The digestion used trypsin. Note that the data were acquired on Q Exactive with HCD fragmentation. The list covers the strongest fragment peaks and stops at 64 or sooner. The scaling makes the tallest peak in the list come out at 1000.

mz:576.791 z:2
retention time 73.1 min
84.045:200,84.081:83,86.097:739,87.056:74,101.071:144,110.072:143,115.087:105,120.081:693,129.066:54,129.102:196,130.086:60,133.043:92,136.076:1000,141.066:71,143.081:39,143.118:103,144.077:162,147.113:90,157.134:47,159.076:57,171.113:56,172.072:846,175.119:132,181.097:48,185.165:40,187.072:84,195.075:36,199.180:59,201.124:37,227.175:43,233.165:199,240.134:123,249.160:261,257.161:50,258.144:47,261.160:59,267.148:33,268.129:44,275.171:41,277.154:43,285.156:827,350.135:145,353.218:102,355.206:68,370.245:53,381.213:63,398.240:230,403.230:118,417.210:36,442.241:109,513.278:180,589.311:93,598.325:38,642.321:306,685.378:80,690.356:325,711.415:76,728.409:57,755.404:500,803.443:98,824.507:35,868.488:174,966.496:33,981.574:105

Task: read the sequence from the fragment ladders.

Precursor (2+) at m/z 576.791: neutral mass 1151.567 Da.

y series, read from the C-terminus, beginning at water plus a proton (19.018):
y1 147.113: +128.095 = K
y2 275.171: +128.058 = Q
y? 403.230: +128.059 = perhaps Q, or A + G (order unknown)
y? 589.311: +186.081 = W
y? 690.356: +101.045 = T
y? 803.443: +113.087 = L/I
y? 966.496: +163.053 = Y
Step from the final y ion to the whole peptide (MH+): 186.08 = perhaps W, or A + D, or E + G (order unknown)

b ions in order from the N-terminus, measured from a proton (1.007):
b? 187.072: +186.065 = perhaps W, or A + D, or E + G (order unknown)
b? 350.135: +163.063 = Y

These steps get as far as {186.065}YLTW{128.059}QK, leaving the gaps open. L = Leu or Ile.

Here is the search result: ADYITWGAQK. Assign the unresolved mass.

The gap of 186.065 is AD, calculated 186.064.
The gap of 128.059 is GA, calculated 128.059.
Its calculated mass is 1151.561 Da, and the precursor gives 1151.567.

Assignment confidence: probable
Labelled peaks: 136.076 imm(Y), 86.097 imm(L/I), 690.356 y6+, 84.045 imm(Q-NH3), 129.102 y1-H2O+, 350.135 b3+, 101.071 imm(Q), 403.230 y4+, 803.443 y7+, 589.311 y5+, 147.113 y1+, 187.072 b2+, 84.081 imm(K-NH3), 130.086 y1-NH3+, 159.076 a2+, 257.161 y2-H2O+, 258.144 y2-NH3+, 275.171 y2+, 966.496 y8+